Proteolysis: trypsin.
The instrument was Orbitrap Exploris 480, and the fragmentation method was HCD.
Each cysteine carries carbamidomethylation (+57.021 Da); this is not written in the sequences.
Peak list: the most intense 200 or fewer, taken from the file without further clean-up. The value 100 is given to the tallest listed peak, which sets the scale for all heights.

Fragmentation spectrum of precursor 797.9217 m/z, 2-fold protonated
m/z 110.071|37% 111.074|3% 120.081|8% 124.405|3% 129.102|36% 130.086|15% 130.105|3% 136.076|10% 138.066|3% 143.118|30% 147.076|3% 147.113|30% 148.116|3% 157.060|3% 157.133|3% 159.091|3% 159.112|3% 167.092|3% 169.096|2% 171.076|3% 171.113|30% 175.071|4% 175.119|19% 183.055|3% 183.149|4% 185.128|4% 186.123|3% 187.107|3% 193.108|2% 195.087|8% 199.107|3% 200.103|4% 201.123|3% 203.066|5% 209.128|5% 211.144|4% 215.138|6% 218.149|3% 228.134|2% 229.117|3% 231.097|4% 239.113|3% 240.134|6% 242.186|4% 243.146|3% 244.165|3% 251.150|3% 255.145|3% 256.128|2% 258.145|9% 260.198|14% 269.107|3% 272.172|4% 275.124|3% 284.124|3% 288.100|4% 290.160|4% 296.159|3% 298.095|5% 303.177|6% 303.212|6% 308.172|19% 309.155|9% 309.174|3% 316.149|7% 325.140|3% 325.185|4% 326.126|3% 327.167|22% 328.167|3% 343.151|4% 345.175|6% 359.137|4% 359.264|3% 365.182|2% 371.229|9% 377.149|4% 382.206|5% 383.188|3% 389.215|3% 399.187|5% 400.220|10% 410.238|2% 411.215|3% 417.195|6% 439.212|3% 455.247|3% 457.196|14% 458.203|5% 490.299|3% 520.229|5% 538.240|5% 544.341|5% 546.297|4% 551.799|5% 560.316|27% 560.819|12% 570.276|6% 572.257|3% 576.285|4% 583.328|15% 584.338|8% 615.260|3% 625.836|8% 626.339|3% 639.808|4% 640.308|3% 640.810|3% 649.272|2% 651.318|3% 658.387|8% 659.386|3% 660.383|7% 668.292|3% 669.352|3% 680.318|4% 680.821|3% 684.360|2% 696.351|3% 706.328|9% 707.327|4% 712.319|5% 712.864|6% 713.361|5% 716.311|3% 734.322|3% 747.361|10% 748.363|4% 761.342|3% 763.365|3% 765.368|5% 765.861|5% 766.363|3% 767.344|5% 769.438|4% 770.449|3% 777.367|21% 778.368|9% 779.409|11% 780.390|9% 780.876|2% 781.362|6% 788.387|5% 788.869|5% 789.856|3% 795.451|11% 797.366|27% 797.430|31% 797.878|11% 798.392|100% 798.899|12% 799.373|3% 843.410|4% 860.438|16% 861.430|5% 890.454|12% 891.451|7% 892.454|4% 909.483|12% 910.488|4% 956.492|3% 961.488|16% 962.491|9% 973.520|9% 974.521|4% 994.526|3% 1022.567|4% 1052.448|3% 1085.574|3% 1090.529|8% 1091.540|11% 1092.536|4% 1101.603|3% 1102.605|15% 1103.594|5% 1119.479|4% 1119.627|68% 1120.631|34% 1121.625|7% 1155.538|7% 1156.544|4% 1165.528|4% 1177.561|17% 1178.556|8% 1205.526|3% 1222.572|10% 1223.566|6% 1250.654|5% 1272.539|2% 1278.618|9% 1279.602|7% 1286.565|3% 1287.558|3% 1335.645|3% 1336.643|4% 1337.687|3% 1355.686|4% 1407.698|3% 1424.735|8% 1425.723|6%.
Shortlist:
1. AVSSMPLNHNGNLIK: almost certain, 99%
Mods: none
Calculated monoisotopic mass: 1593.8297 Da
Mass error: -0.5 ppm
Share of listed intensity explained: 40%
Neutral mass: 1593.829 Da
Order taken from the database: A1-V2, G11-N12
Peak assignments: 1119.63: y10, 110.07: immonium H, 129.10: y1-H2O, 1120.63: y10 iso1, 147.11: y1, 171.11: b2, 143.12: a2, 560.32: y10^2+, 327.17: b4-H2O, 130.09: y1-NH3, 1102.61: y10-NH3, 260.20: y2, 560.82: y10^2+ iso1, 909.48: y8, 795.45: y7, 1091.54: b11-H2O iso1, 1222.57: b12, 258.15: b3, 1424.74: y13, 1090.53: b11-H2O, 625.84: y11^2+, 658.39: y6, 1121.63: y10 iso2, 240.13: b3-H2O, 712.86: y13^2+, 345.18: b4, 1223.57: b12 iso1, 1250.65: y11, 713.36: y13^2+ iso1, 544.34: y5, 551.80: y10-NH3^2+, 1336.64: b13 iso1, 910.49: y8 iso1, 183.15: internal PL-CO, 325.19: internal PLN, 175.07: internal SS, 1092.54: b11-H2O iso2, 1022.57: y9, 211.14: internal PL, 576.29: internal PLNHN, 242.19: y2-H2O, 111.07: immonium H iso1, 130.11: y1-H2O iso1, 1335.65: b13, 157.06: internal SS-H2O, 455.25: y8^2+, 1407.70: y13-NH3, 659.39: y6 iso1, 626.34: y11^2+ iso1, 1205.53: b12-NH3, 1337.69: y12, 669.35: y12^2+, 328.17: b4-H2O iso1, 159.11: internal VS-CO, 147.08: internal SS-CO, 148.12: y1 iso1, 187.11: internal VS, 169.10: internal VS-H2O, 228.13: internal LN